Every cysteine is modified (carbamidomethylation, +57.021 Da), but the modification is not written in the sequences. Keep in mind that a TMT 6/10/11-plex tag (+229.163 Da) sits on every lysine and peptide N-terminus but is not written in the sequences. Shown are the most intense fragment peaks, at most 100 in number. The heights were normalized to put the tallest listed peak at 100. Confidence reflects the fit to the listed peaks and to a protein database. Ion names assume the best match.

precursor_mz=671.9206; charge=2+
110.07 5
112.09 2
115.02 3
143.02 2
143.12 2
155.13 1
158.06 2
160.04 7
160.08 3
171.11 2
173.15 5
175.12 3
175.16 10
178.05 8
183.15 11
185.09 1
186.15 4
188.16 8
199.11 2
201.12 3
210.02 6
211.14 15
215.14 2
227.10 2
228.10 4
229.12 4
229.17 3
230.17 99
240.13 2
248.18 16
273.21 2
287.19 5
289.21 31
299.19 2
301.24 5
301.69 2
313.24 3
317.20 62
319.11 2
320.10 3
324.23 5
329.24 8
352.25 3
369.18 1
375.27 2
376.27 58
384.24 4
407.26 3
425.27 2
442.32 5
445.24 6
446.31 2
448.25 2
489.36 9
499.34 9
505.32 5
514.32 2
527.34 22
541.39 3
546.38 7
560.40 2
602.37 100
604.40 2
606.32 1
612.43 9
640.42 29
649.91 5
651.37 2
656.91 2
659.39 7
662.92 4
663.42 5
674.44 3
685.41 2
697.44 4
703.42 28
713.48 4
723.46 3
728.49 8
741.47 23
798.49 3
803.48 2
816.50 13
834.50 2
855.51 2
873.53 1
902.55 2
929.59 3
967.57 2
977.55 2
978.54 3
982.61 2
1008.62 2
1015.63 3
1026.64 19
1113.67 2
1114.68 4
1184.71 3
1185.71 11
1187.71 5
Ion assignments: 376.27 (y1); 505.32 (y2); 602.37 (y3); 703.42 (y4); 816.50 (y5); 929.59 (y6); 1026.64 (y7); 317.20 (b1); 527.34 (b3); 640.42 (b4); 741.47 (b5); 967.57 (b7); 685.41 (y4-H2O); 798.49 (y5-H2O); 1008.62 (y7-H2O); 723.46 (b5-H2O); 289.21 (a1); 499.34 (a3); 612.43 (a4); 713.48 (a5); 662.92 (precursor-H2O++); 171.11 (internal TP-CO); 183.15 (internal PL-CO); 199.11 (internal TP); 211.14 (internal PL); 215.14 (internal LT); 227.10 (internal PE); 324.23 (internal PLL); 425.27 (internal PLLT); 651.37 (internal PLLTPE); 230.17 (cleaved tag); 663.42 (precursor-H2O++ 13C)
Sequence: SPLLTPEK
P(correct): 0.99
PTMs: only the fixed ones
Share of listed intensity explained: 69%
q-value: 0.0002
Order not shown by the fragments: none
Another precursor seems to contribute: VIVEQGIK, charge 2, m/z 672.44; its peaks: 442.32 (b2); 489.36 (y2); 541.39 (b3); 546.38 (y3); 674.44 (y4); 803.48 (y5); 855.51 (b6); 902.55 (y6); 1015.63 (y7)

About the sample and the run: Proteins were cut into peptides with trypsin.